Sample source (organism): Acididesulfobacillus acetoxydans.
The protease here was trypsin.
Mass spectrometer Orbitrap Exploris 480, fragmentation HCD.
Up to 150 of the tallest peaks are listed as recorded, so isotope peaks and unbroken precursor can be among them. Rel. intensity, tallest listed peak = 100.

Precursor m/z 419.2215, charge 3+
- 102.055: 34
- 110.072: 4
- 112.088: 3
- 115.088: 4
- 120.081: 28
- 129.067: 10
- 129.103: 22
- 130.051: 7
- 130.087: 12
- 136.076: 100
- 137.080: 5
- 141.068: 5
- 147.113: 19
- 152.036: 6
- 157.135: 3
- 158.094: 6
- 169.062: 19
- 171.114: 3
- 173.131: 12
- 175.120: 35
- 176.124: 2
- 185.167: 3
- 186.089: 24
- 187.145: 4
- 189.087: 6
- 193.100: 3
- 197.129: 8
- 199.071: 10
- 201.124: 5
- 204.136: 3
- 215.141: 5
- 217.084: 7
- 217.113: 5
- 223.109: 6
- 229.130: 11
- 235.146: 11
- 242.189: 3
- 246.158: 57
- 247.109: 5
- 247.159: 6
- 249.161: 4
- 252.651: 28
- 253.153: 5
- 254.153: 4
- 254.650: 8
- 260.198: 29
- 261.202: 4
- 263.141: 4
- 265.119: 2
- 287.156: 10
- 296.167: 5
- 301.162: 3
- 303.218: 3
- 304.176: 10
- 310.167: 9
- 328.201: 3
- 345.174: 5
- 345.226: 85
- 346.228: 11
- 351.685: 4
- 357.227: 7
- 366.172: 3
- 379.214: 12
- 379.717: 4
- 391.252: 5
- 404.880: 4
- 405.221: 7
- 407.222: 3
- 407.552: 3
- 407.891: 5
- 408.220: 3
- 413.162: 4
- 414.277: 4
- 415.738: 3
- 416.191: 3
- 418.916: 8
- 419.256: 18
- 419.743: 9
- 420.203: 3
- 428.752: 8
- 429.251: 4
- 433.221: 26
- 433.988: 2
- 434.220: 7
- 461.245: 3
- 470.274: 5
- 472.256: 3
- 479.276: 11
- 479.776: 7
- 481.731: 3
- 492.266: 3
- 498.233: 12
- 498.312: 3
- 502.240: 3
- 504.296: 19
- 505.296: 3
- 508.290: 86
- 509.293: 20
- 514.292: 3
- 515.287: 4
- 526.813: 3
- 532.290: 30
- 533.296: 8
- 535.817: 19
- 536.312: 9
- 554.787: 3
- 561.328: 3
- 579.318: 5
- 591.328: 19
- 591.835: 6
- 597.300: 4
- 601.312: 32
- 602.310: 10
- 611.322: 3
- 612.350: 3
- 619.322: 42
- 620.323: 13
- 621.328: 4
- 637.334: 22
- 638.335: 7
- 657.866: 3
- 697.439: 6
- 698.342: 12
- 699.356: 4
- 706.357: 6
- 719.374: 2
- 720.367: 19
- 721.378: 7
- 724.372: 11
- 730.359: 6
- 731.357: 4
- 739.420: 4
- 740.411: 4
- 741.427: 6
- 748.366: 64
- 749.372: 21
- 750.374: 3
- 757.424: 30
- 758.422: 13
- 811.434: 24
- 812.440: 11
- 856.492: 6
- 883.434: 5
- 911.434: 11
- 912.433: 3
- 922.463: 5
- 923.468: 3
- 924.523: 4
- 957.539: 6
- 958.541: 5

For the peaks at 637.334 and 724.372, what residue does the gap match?
That is a gap of 87.038, so it matches serine (S) (residue mass 87.032).

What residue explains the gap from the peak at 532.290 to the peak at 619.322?
The observed gap, 87.032, agrees with the residue mass of serine (S), 87.032.

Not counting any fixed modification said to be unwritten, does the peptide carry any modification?
No, none.

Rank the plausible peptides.
FREVSEYVAR
How sure: 99%

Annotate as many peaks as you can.
102.055 imm. E, 112.088 imm. R-NH3, 120.081 imm. F, 136.076 imm. Y, 137.080 imm. Y 13C, 158.094 y1-NH3, 171.114 int(VA), 175.120 y1, 176.124 y1 13C, 189.087 int(SE-CO), 199.071 int(SE-H2O), 217.084 int(SE), 217.113 b3++, 229.130 y2-NH3, 235.146 int(YV-CO), 246.158 y2, 247.159 y2 13C, 254.650 y4++, 263.141 int(YV), 301.162 b5-H2O++, 304.176 b2, 310.167 b5++, 328.201 y3-NH3, 345.226 y3, 346.228 y3 13C, 366.172 b6-NH3++, 405.221 a3, 416.191 b3-NH3, 433.221 b3, 434.220 b3 13C, 472.256 int(REVS), 504.296 a4, 505.296 a4 13C, 508.290 y4, 509.293 y4 13C, 532.290 b4, 533.296 b4 13C, 554.787 y9++, 591.328 a5, 601.312 b5-H2O, 602.310 b5-H2O 13C, 619.322 b5, 620.323 b5 13C, 621.328 b5 13C2, 637.334 y5, 638.335 y5 13C, 706.357 y6-H2O, 720.367 a6, 724.372 y6, 730.359 b6-H2O, 731.357 b6-H2O 13C, 748.366 b6, 749.372 b6 13C, 750.374 b6 13C2, 883.434 a7, 911.434 b7, 912.433 b7 13C

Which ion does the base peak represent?
You are looking at imm. Y at m/z 136.076, which corresponds to the immonium ion of tyrosine.

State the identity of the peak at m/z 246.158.
That's y2 at m/z 246.158, in other words the last 2 residues (AR), charge 1+.